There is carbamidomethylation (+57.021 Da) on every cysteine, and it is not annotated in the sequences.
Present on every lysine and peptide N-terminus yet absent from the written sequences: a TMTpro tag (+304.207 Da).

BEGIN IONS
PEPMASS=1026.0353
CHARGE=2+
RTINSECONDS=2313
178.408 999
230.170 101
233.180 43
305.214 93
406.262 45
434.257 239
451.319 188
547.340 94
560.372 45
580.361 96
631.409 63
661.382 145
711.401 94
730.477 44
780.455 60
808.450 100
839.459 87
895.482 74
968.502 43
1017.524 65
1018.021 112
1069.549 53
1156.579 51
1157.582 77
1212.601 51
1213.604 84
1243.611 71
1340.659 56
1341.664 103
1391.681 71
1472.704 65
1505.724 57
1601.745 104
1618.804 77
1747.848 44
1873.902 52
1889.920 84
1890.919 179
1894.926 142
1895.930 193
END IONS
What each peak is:
- tag ion, 305.21
- a1, 406.26
- b1, 434.26
- y1, 451.32
- b2, 547.34
- y2, 580.36
- b3, 661.38
- y3, 711.40
- a4, 780.46
- b4, 808.45
- y4, 839.46
- b5, 895.48
- y5, 968.50
- precursor-NH3++, 1017.52
- precursor-NH3++ M+1, 1018.02
- y6, 1069.55
- y7, 1156.58
- b8, 1212.60
- y8, 1243.61
- b9, 1340.66
Rank 1: ELNFSSTEQMEK, 0.99
Modifications: only the fixed ones
Molecular formula: C76[13C]14H145N17[15N]4O30S
Theoretical neutral mass: 2050.0538 Da
Mass error: +1.1 ppm
Explained intensity: 41%
Cleavages seen: 11 of 11
Protein: Retinal rod rhodopsin-sensitive cGMP 3',5'-cyclic phosphodiesterase subunit delta (PDE6D, O43924)
Location: 62-73
Species: Homo sapiens
Neutral mass: 2050.056 Da

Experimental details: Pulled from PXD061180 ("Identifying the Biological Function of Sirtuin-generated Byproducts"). The biological material was derived from Homo sapiens. The protease used was trypsin. Setup: Orbitrap Fusion Lumos, HCD.